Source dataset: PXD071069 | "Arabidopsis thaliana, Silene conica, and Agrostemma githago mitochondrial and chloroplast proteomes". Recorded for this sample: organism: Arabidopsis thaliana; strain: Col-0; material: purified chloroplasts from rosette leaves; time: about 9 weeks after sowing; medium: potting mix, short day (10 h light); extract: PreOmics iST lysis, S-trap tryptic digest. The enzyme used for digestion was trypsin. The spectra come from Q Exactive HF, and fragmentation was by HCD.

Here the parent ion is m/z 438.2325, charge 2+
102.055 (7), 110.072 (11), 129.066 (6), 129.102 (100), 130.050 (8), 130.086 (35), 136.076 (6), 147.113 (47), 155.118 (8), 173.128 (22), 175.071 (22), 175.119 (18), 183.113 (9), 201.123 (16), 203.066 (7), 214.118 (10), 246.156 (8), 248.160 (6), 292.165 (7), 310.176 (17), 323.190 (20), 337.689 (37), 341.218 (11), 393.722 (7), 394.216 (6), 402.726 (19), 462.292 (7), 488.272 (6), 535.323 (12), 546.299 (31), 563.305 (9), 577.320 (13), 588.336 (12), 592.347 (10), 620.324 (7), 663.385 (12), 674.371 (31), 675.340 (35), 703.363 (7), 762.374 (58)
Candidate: LSESNVAR (firm)
Modified residues: none; Calculated monoisotopic mass: 874.4508 Da; Share of listed intensity explained: 28%; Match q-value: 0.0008; Measured neutral mass: 874.450 Da; Order taken from the database: S4-V6
Peak identities:
y1	175.119
y2	246.156
y5	546.299
y6	675.340
y7	762.374
b2	201.123
b2-H2O	183.113
a2	173.128
Imm-E	102.055